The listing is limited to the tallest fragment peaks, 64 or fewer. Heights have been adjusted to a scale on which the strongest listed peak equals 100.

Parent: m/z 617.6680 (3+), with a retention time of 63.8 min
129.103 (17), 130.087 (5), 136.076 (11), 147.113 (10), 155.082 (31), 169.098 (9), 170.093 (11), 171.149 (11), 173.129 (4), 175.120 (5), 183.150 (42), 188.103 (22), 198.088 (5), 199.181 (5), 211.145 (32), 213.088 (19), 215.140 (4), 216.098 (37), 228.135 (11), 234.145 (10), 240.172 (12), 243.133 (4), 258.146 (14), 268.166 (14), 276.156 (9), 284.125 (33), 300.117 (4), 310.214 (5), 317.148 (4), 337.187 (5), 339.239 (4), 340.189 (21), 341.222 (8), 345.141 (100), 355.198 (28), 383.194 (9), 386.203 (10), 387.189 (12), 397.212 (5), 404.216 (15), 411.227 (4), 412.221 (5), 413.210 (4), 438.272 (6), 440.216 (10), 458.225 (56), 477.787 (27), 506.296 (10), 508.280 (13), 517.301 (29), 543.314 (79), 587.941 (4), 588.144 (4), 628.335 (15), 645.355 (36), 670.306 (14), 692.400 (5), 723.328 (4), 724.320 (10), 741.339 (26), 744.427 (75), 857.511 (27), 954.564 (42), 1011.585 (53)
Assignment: [+57.0215]-SAELPDAVGPIVQLQEK [70%] or something unlisted [30%]
Marked peaks: 147.113: y1+, 276.156: y2+, 404.216: y3+, 517.301: y4+, 645.355: y5+, 744.427: y6+, 857.511: y7+, 954.564: y8+, 477.787: y8++, 1011.585: y9+, 506.296: y9++, 216.098: b2+, 345.141: b3+, 458.225: b4+, 670.306: b6+, 741.339: b7+, 129.103: y1-H2O+, 130.087: y1-NH3+, 258.146: y2-H2O+, 386.203: y3-H2O+, 387.189: y3-NH3+, 628.335: y5-NH3+, 198.088: b2-H2O+, 440.216: b4-H2O+, 723.328: b7-H2O+, 188.103: a2+, 317.148: a3+, 155.082: int GP, 183.150: int LP-CO, 211.145: int LP, 213.088: int PD, 215.140: int EL-CO, 228.135: int VQ, 243.133: int EL, 268.166: int GPI, 284.125: int PDA, 310.214: int PIV, 340.189: int ELP, 341.222: int IVQ, 383.194: int PDAV, 397.212: int LPDA, 411.227: int AELP, 438.272: int PIVQ

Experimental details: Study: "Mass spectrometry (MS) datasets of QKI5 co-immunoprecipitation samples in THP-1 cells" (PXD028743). The sample material stems from Homo sapiens. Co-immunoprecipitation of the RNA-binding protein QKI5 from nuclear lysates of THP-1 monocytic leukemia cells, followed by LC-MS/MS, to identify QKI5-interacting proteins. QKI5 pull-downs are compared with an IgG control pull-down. Sample details: strain: THP-1; material: nuclear lysate; treatment: anti-QKI5 immunoprecipitation. The proteins had been digested by trypsin. Instrument: Q Exactive; fragmentation: HCD.